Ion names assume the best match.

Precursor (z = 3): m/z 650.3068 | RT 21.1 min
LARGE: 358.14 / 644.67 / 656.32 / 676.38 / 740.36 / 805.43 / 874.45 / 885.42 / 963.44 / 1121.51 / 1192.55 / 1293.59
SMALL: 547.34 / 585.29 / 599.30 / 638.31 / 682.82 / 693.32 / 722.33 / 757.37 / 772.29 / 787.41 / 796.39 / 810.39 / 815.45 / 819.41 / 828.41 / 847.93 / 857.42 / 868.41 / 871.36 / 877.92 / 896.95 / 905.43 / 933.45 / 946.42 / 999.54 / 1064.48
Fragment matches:
| m/z | ion |
|---|---|
| 963.44 | y7+ |
| 1064.48 | y8+ |
| 1121.51 | y9+ |
| 1192.55 | y10+ |
| 1293.59 | y11+ |
| 682.82 | y12++ |
| 796.39 | y14++ |
| 877.92 | y15++ |
| 585.29 | b5+ |
| 656.32 | b6+ |
| 757.37 | b7+ |
| 828.41 | b8+ |
| 885.42 | b9+ |
| 946.42 | y7-NH3+ |
| 638.31 | b6-H2O+ |
| 810.39 | b8-H2O+ |
| 868.41 | b9-NH3+ |
Putative peptide: GHYLNATAGTC(cam)E(-h2o)EM(ox)IKR
How sure: less likely, 30%
Runners-up: GHYLNATAGTC(cam)E(-h2o)EM(ox)LKR, less likely, 30%; GHYLNATAGTC(cam)EE(-h2o)M(ox)IKR, less likely, 30%
Measured neutral mass: 1947.899 Da

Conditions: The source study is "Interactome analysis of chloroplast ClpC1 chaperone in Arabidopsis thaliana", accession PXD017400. The sample derives from Arabidopsis thaliana. The sample: material: rosette leaf, StrepTactin affinity eluate. The sample was digested using trypsin. Acquisition instrument: Q Exactive.